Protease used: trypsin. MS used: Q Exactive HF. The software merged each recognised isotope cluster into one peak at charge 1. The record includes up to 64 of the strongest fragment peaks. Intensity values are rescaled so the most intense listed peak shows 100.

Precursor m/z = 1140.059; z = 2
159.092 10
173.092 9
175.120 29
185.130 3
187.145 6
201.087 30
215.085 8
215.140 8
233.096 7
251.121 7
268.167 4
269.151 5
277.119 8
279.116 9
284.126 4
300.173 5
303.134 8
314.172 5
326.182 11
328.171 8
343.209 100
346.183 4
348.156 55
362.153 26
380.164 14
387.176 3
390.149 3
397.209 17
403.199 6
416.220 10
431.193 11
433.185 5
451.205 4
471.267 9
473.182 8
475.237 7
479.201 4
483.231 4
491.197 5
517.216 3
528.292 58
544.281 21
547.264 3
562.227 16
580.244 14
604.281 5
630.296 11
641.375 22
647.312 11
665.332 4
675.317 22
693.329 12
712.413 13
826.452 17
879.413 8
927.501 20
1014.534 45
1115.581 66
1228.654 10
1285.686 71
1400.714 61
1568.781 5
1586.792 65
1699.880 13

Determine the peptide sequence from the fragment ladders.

The precursor ion (m/z 1140.059, charge 2+) has a neutral mass of 2278.103 Da.

The y ladder begins at 19.018 (water plus a proton) and is read from the C-terminus:
y1 175.120: +156.102 = R
y3 343.209: +168.089 = perhaps A + P (order unknown)
y4 471.267: +128.058 = Q
y5 528.292: +57.025 = G
y6 641.375: +113.083 = L/I
y7 712.413: +71.038 = A
y8 826.452: +114.039 = N
y9 927.501: +101.049 = T
y10 1014.534: +87.033 = S
y11 1115.581: +101.047 = T
y13 1285.686: +170.105 = perhaps A + V, or G + L/I (order unknown)
y14 1400.714: +115.028 = D
y15 1586.792: +186.078 = W
y16 1699.880: +113.088 = L/I
From the final y ion to the full peptide (MH+): 579.23 = a gap (residues unknown)

b ladder as read from the N-terminus, with a proton (1.007) as the base:
b2 201.087: +200.080 = perhaps A + E (order unknown)
b3 348.156: +147.069 = F
b4 479.201: +131.045 = M
b5 580.244: +101.043 = T
b6 693.329: +113.085 = L/I
b7 879.413: +186.084 = W

Putting the steps together: [gap 200.080]FMTLWD[gap 170.105]TSTNALGQ[gap 168.089]R. This is not a full sequence. Read L as L or I.

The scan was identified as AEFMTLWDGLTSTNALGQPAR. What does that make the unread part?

AE accounts for the 200.080 gap (calc. 200.080).
GL accounts for the 170.105 gap (calc. 170.106).
PA accounts for the 168.089 gap (calc. 168.090).
Whole peptide: calculated 2278.105 Da, measured 2278.103.

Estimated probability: 0.99
Ions assigned:
175.120 → y1
343.209 → y3
471.267 → y4
528.292 → y5
641.375 → y6
712.413 → y7
826.452 → y8
927.501 → y9
1014.534 → y10
1115.581 → y11
1285.686 → y13
1400.714 → y14
1586.792 → y15
1699.880 → y16
201.087 → b2
348.156 → b3
479.201 → b4
580.244 → b5
693.329 → b6
879.413 → b7
326.182 → y3-17
1568.781 → y15-18
675.317 → b6-18
173.092 → a2
451.205 → a4
665.332 → a6
185.130 → internal AL
187.145 → internal TL-28
215.085 → internal MT-18
215.140 → internal TL
233.096 → internal MT
251.121 → internal FM-28
277.119 → internal EF
279.116 → internal FM
300.173 → internal LW
362.153 → internal FMT-18
380.164 → internal FMT
159.092 → W immonium